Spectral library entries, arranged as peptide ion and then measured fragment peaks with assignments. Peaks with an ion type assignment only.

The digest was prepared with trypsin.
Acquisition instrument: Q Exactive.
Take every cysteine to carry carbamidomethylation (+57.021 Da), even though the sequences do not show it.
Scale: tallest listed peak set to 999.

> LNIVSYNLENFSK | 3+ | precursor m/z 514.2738
{102.055, 96} (imm. E)
{120.082, 321} (imm. F)
{129.103, 270} (y1-H2O+)
{130.086, 108} (y1-NH3+)
{136.076, 999} (imm. Y)
{147.113, 199} (y1+)
{185.165, 63} (internal IV-CO)
{187.109, 25} (internal VS)
{200.140, 199} (a2+)
{211.108, 132} (b2-NH3+)
{213.161, 35} (internal IV)
{215.140, 31} (internal LE-CO)
{223.108, 210} (internal SY-CO)
{226.082, 42} (internal EN-H2O)
{228.135, 643} (b2+)
{234.124, 61} (internal NF-CO)
{234.145, 234} (y2+)
{243.135, 41} (internal LE)
{244.094, 86} (internal EN)
{251.104, 51} (internal SY)
{262.118, 51} (internal NF)
{278.114, 40} (internal YN)
{341.219, 164} (b3+)
{357.176, 48} (internal NLE)
{381.215, 89} (y3+)
{391.202, 21} (internal YNL)
{414.235, 29} (internal NIVS)
{478.229, 64} (y4-NH3+)
{495.258, 165} (y4+)
{527.320, 28} (b5+)
{606.288, 78} (y5-H2O+)
{624.300, 168} (y5+)
{737.379, 49} (y6+)
Probability: 0.99

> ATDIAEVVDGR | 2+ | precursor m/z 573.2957
{102.056, 55} (imm. E)
{112.088, 31} (imm. R-NH3)
{145.098, 93} (a2+)
{155.082, 255} (b2-H2O+)
{158.093, 97} (y1-NH3+)
{173.093, 114} (b2+)
{175.120, 319} (y1+)
{185.129, 39} (internal IA)
{199.072, 41} (internal TD-H2O)
{201.087, 96} (internal AE)
{201.124, 260} (internal DI-CO)
{215.115, 48} (y2-NH3+)
{217.082, 73} (internal TD)
{229.119, 88} (internal DI)
{232.141, 999} (y2+)
{270.109, 474} (b3-H2O+)
{288.120, 268} (b3+)
{300.156, 108} (internal DIA)
{329.157, 32} (y3-H2O+)
{330.140, 108} (y3-NH3+)
{347.168, 322} (y3+)
{429.209, 47} (y4-NH3+)
{446.236, 147} (y4+)
{545.308, 156} (y5+)
{674.350, 270} (y6+)
{727.377, 22} (y7-H2O+)
{745.385, 489} (y7+)
{973.492, 102} (y9+)
Probability: 0.99

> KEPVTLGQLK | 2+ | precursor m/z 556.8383
{101.072, 22} (imm. Q)
{101.108, 28} (a1+)
{102.056, 70} (imm. E)
{129.103, 999} (y1-H2O+)
{130.086, 122} (y1-NH3+)
{147.113, 127} (y1+)
{240.134, 274} (b2-H2O+)
{258.145, 111} (b2+)
{260.197, 52} (y2+)
{280.165, 54} (internal PVT-H2O)
{298.176, 121} (internal PVT)
{299.172, 21} (internal LGQ)
{400.220, 41} (internal TLGQ)
{445.276, 138} (y4+)
{659.414, 218} (y6+)
{758.479, 45} (y7+)
{855.530, 311} (y8+)
Probability: 0.99

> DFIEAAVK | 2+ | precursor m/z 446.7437
{102.055, 31} (imm. E)
{120.081, 678} (imm. F)
{129.102, 261} (y1-H2O+)
{130.087, 146} (y1-NH3+)
{147.113, 322} (y1+)
{235.108, 999} (a2+)
{246.181, 118} (y2+)
{254.112, 36} (internal EAA-H2O)
{263.102, 126} (b2+)
{272.124, 125} (internal EAA)
{314.172, 170} (internal IEA)
{317.219, 199} (y3+)
{371.193, 44} (internal EAAV)
{385.207, 95} (internal IEAA)
{388.255, 188} (y4+)
{499.287, 70} (y5-H2O+)
{517.297, 255} (y5+)
{630.379, 140} (y6+)
Probability: 0.99

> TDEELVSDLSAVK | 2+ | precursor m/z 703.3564
{102.055, 208} (imm. E)
{129.102, 397} (y1-H2O+)
{130.086, 208} (y1-NH3+)
{147.113, 537} (y1+)
{189.087, 324} (a2+)
{217.082, 999} (b2+)
{246.179, 109} (y2+)
{346.126, 133} (b3+)
{372.176, 222} (internal EEL)
{404.253, 169} (y4+)
{475.168, 262} (b4+)
{719.391, 483} (y7+)
{818.464, 334} (y8+)
{1060.591, 193} (y10+)
Probability: 0.99